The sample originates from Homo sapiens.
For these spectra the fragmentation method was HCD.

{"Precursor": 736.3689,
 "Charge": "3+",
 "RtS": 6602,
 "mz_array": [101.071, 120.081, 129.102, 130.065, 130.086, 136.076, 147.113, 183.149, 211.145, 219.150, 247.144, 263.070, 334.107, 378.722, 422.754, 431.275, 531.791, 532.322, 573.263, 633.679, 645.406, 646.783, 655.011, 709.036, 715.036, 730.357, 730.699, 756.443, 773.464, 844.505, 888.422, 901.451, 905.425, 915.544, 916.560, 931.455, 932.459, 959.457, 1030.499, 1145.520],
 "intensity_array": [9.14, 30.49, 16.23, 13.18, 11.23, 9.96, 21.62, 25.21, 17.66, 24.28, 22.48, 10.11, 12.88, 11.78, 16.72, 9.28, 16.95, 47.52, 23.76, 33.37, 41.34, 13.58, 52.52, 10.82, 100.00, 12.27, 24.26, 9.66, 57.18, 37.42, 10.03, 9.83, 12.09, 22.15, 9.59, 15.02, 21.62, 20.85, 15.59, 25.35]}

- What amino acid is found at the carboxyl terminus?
  Lysine, symbol K.

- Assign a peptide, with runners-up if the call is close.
  EDLRSWTAADM[Oxidation]AAQITQRK (99%)

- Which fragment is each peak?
  m/z 101.071: imm Q
m/z 129.102: y1-H2O+
m/z 130.086: y1-NH3+
m/z 147.113: y1+
m/z 263.070: int(DM[Oxidation])
m/z 334.107: int(ADM[Oxidation])
m/z 378.722: y6-NH3++
m/z 422.754: y7++
m/z 431.275: y3+
m/z 531.791: y9++
m/z 532.322: y4+
m/z 573.263: b10++
m/z 645.406: y5+
m/z 646.783: b11++
m/z 655.011: y17+++
m/z 715.036: precursor-CH4SO+++
m/z 730.357: precursor-H2O+++
m/z 730.699: precursor-NH3+++
m/z 756.443: y6-NH3+
m/z 773.464: y6+
m/z 844.505: y7+
m/z 888.422: b7+
m/z 915.544: y8+
m/z 959.457: b8+
m/z 1030.499: b9+
m/z 1145.520: b10+